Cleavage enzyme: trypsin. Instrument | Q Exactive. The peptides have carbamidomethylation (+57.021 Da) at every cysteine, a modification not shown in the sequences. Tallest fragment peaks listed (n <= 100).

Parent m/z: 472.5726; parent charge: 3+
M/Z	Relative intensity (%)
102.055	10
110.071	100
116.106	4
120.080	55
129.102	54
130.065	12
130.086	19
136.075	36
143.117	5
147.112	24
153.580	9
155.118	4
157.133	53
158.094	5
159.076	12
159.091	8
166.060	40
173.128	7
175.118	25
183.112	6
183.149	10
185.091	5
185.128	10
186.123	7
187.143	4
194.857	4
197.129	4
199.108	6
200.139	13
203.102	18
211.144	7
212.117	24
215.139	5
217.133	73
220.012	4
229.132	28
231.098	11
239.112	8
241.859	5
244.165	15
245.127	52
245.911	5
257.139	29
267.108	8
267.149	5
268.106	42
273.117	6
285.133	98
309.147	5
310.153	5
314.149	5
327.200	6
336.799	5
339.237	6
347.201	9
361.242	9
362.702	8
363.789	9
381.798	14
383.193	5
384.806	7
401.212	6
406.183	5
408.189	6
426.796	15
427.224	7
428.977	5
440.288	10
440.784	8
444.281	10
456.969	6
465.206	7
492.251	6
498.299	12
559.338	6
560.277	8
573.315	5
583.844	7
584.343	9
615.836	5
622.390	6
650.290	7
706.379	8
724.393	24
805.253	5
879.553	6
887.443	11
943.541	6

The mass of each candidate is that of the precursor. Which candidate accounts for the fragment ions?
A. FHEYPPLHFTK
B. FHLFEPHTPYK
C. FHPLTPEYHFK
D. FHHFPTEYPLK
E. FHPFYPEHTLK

The answer is E. b and y ions matched to peaks: 2 for A, 2 for B, 2 for C, 2 for D and 6 for E.

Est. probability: 0.99
Peak annotations: 147.112 y1 +K, 361.242 y3 +TL, 498.299 y4 +H, 724.393 y6 +PE, 362.702 y6++, 285.133 b2 +FH, 129.102 y1-H2O, 130.086 y1-NH3, 706.379 y6-H2O, 257.139 a2, 408.189 int PFY, 465.206 int PEHT, 102.055 imm(E), 110.071 imm(H), 120.080 imm(F), 136.075 imm(Y)